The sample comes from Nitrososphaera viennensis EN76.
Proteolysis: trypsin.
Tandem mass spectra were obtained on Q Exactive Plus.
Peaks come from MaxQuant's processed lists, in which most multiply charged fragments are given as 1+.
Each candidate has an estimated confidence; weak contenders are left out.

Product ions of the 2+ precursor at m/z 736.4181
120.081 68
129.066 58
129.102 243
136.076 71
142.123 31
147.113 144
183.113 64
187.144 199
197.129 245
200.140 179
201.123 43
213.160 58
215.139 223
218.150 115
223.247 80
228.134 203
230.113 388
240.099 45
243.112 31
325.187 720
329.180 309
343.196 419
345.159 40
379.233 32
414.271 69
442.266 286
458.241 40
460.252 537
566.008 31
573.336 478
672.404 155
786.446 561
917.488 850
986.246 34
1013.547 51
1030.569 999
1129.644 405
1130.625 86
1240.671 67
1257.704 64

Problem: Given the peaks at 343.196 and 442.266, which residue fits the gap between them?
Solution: Between the peaks lies a gap of 99.070, matching valine (V), for which the residue mass is 99.068.

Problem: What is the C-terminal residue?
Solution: That is lysine (K).

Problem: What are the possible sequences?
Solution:
  ITQVLMNVIGNAAK	0.99

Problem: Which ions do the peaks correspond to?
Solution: y1-18 = 129.10, y1 = 147.11, a2 = 187.14, b2-18 = 197.13, y2-18 = 200.14, y2-17 = 201.12, internal VL = 213.16, b2 = 215.14, y2 = 218.15, internal QV = 228.13, internal TQ = 230.11, b3-18 = 325.19, internal TQV = 329.18, b3 = 343.20, internal MNV = 345.16, a4 = 414.27, b4 = 442.27, internal VLMN = 458.24, y5 = 460.25, y6 = 573.34, y7 = 672.40, y8 = 786.45, y9 = 917.49, y10-17 = 1013.55, y10 = 1030.57, y11 = 1129.64, y12-17 = 1240.67, y12 = 1257.70

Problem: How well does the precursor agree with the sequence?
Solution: The calculated value is m/z 736.4187, and the resulting error is -0.8 ppm.

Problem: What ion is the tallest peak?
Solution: The peak at m/z 1030.569 belongs to y10, i.e. the last 10 residues (LMNVIGNAAK), charge 1+.

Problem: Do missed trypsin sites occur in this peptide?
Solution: Count: 0.